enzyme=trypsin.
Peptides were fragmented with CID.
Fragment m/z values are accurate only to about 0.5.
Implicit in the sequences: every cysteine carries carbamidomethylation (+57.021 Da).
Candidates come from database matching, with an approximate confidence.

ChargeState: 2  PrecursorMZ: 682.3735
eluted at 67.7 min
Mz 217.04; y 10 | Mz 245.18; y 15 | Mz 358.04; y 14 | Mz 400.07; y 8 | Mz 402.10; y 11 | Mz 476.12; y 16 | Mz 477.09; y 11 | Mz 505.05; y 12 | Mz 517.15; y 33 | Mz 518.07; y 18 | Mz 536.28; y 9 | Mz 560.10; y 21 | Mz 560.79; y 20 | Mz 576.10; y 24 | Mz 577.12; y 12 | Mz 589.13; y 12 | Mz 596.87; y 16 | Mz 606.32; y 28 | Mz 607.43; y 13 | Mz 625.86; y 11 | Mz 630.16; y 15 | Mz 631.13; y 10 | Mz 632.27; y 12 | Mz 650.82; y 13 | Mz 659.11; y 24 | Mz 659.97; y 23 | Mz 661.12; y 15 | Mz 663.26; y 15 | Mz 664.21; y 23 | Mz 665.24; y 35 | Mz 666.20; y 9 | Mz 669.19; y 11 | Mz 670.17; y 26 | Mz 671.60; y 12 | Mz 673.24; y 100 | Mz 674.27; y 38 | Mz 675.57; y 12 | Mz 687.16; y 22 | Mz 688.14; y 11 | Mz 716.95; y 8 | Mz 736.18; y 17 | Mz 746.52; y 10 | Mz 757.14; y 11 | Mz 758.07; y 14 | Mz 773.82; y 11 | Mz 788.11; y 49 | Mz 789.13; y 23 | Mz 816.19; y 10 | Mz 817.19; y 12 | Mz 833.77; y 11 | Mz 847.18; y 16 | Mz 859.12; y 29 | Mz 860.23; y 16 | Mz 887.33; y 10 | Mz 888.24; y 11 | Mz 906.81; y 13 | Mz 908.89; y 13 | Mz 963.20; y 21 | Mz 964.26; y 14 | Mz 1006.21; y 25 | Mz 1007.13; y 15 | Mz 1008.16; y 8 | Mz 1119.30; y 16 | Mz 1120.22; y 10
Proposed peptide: MILFATGIDNIR
Estimated confidence: 70%
Also possible: MILFATGLDNIR (25%)
Leucine and isoleucine cannot be told apart here.
Neutral mass: 1362.732 Da
Explained peaks under the best match: 402.10 y3, 517.15 y4, 630.16 y5, 687.16 y6, 788.11 y7, 859.12 y8, 1006.21 y9, 1119.30 y10, 560.10 y10++, 358.04 b3, 505.05 b4, 576.10 b5, 847.18 b8, 659.11 b6-H2O, 673.24 precursor-H2O++, 577.12 b5 iso1, 688.14 y6 iso1, 789.13 y7 iso1, 860.23 y8 iso1, 1007.13 y9 iso1, 1120.22 y10 iso1